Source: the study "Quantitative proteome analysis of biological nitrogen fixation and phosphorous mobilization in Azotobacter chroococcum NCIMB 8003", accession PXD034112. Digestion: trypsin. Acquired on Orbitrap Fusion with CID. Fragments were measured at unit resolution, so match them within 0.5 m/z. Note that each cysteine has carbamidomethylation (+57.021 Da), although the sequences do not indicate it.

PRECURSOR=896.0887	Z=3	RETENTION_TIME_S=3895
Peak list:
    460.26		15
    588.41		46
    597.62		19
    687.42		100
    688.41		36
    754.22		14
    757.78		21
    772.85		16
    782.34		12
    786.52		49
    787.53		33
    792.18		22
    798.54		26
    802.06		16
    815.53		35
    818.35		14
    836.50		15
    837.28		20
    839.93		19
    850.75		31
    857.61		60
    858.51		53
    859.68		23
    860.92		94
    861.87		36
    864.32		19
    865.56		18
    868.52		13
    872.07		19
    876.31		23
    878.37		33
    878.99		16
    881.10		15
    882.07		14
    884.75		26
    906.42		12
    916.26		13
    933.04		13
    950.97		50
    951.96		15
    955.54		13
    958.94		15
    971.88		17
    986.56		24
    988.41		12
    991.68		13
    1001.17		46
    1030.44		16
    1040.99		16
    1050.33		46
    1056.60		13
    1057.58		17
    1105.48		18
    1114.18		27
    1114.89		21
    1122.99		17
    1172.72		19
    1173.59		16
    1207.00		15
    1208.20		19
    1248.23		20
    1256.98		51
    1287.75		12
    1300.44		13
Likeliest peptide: GVGASAGSHDMGSGEVDDAEAVVQWVR
Probability correct: 99%
Molecular formula: C111H172N34O42S; Neutral mass: 2685.244 Da
Peak annotations: 460.26 y(3); 588.41 y(4); 687.42 y(5); 786.52 y(6); 857.61 y(7); 986.56 y(8); 1057.58 y(9); 1172.72 y(10); 1287.75 y(11); 757.78 b(17)++; 815.53 b(18)++; 850.75 b(19)++; 950.97 b(21)++; 1114.18 b(24)++; 1207.00 b(25)++; 1256.98 b(26)++; 906.42 b(20)-H2O++; 991.68 b(22)-H2O++; 1050.33 b(23)++ or y(19)++; 688.41 y(5) iso1; 1173.59 y(10) iso1